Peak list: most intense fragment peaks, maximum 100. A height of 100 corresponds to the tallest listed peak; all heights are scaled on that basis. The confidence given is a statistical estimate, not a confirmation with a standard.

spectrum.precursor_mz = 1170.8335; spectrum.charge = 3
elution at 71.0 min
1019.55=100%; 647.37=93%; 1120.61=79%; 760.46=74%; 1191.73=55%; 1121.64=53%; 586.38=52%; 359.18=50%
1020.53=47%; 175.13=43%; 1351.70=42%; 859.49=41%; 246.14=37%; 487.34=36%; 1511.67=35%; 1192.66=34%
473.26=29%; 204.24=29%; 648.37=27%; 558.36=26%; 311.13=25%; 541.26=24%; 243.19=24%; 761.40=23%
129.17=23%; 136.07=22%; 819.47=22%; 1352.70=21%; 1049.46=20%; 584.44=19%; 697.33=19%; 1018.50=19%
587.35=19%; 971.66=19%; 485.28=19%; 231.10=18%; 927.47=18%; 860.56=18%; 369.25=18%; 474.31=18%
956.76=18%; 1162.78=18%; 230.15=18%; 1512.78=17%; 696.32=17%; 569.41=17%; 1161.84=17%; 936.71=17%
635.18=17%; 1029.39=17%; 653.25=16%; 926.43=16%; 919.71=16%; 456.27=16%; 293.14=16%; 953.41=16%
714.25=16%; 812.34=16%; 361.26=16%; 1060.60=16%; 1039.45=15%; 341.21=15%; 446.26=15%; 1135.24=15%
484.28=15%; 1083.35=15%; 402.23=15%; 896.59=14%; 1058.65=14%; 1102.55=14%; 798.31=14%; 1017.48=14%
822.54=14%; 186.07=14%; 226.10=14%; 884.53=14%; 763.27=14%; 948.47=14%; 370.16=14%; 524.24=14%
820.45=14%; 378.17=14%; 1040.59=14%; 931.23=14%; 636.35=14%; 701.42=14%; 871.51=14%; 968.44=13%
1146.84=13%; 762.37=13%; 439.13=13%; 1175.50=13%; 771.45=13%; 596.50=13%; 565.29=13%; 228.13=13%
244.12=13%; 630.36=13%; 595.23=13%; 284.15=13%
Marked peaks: {"y8": 1019.55, "y5": 647.37, "y9": 1120.61, "y6": 760.46, "y10": 1191.73, "y9 iso1": 1121.64, "b5": 586.38, "b3 or y3": 359.18, "y8 iso1": 1020.53, "y1": 175.13, "y11": 1351.70, "y7": 859.49, "y2": 246.14, "y4": 487.34, "y12 or b13": 1511.67, "y10 iso1": 1192.66, "b4": 473.26, "y5 iso1": 648.37, "a5": 558.36, "y6 iso1": 761.40, "Y immonium": 136.07, "y11 iso1": 1352.70, "b6-NH3": 697.33, "b5 iso1": 587.35, "b9": 971.66, "b2": 231.10, "b16-H2O²⁺": 927.47, "y7 iso1": 860.56, "b6-H2O": 696.32, "b16²⁺": 936.71, "b3-H2O or y3-H2O": 341.21, "y9-H2O": 1102.55, "b7": 771.45, "y10²⁺": 596.50, "y5-NH3": 630.36}
Candidate: TEQNIQGSLM[+15.9949]DDYC[+57.0215]VTQC[+57.0215]C[+57.0215]ATC[+57.0215]VLC[+57.0215]QLAR
Est. probability: 0.99
PTMs: oxidation on M10, carbamidomethylation on C14, carbamidomethylation on C18, carbamidomethylation on C19, carbamidomethylation on C22 and carbamidomethylation on C25
Formula: C139H228N42O52S6
Monoisotopic mass: 3509.4812 Da
Precursor mass error: -0.7 ppm
Backbone bonds with an ion: 16 of 28
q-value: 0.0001
Source protein: Uncharacterized protein (A0A913X643)
Species: Exaiptasia diaphana
Neutral mass: 3509.479 Da
Stretches of unproven order: T1-E2, Q3-N4, Q6-G7, S8-L9, M10-T16, Q17-C18, Q26-L27

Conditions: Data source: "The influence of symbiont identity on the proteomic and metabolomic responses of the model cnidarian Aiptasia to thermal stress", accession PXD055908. Biological source: Exaiptasia diaphana. Conditions of this sample: material: host tissue fraction (symbionts removed). Digestion protease: trypsin. Fragment spectra were generated by HCD and measured on Orbitrap Fusion Lumos. The fragment scans are low resolution (about ±0.5 m/z).